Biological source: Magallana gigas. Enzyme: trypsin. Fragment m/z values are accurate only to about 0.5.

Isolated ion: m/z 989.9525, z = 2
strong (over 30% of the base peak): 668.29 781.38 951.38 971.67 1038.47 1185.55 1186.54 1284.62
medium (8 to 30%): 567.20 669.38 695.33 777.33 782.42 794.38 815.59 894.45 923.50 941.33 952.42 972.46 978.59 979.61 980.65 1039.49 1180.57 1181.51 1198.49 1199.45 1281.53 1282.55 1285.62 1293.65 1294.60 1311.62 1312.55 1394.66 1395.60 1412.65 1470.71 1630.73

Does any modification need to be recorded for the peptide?
Yes, the peptide has carbamidomethylation on C4 and carbamidomethylation on C15.

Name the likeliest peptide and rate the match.
1. YGQC(cam)WVFSGLLTTMC(cam)R (0.99)

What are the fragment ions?
567.20 = y4 | 668.29 = y5 | 669.38 = y5 iso1 | 695.33 = b5 | 777.33 = b6-17 | 781.38 = y6 | 782.42 = y6 iso1 | 794.38 = b6 | 894.45 = y7 | 923.50 = b7-18 | 941.33 = b7 | 951.38 = y8 | 952.42 = y8 iso1 | 1038.47 = y9 | 1039.49 = y9 iso1 | 1180.57 = b10-18 | 1185.55 = y10 | 1186.54 = y10 iso1 | 1198.49 = b10 | 1199.45 = b10 iso1 | 1284.62 = y11 | 1285.62 = y11 iso1 | 1293.65 = b11-18 | 1311.62 = b11 | 1312.55 = b11 iso1 | 1394.66 = b12-18 | 1412.65 = b12 | 1470.71 = y12 | 1630.73 = y13

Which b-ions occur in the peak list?
b5, b6, b7, b10, b11 and b12.